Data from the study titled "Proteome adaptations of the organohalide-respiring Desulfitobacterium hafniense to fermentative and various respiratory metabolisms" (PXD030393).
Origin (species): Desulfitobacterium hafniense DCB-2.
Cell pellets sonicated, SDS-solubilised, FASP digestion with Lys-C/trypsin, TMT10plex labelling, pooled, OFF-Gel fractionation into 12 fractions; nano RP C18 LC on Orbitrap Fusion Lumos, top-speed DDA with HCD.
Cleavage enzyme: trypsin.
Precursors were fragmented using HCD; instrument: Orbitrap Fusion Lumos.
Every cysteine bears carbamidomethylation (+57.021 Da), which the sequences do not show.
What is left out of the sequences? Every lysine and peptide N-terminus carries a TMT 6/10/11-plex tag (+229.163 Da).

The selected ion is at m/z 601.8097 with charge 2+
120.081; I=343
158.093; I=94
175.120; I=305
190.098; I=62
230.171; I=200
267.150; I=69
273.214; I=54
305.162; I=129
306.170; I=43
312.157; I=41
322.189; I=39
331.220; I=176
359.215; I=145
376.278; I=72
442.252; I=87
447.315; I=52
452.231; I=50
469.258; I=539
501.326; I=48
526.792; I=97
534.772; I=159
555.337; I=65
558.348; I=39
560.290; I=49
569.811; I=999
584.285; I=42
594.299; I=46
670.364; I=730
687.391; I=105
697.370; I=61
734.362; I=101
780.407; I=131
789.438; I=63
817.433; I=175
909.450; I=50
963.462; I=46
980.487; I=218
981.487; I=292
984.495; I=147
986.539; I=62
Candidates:
1. EM[Oxidation]LDFFR: 99%
PTMs: oxidation on M2
Calculated mass: 1201.6004 Da
Cleavages seen: 6 of 6
Protein: Radical SAM domain protein (Dhaf_2925, B8FYM5)
Precursor neutral mass: 1201.605 Da
Assigned peaks: 120.081 (imm. F); 158.093 (y1-NH3); 175.120 (y1); 230.171 (cleaved tag); 305.162 (y2-NH3); 322.189 (y2); 331.220 (a1); 359.215 (b1); 442.252 (b2-CH4SO); 452.231 (y3-NH3); 469.258 (y3); 555.337 (b3-CH4SO); 569.811 (precursor-CH4SO^2); 584.285 (y4); 670.364 (b4-CH4SO); 697.370 (y5); 734.362 (b4); 780.407 (y6-CH4SO); 817.433 (b5-CH4SO)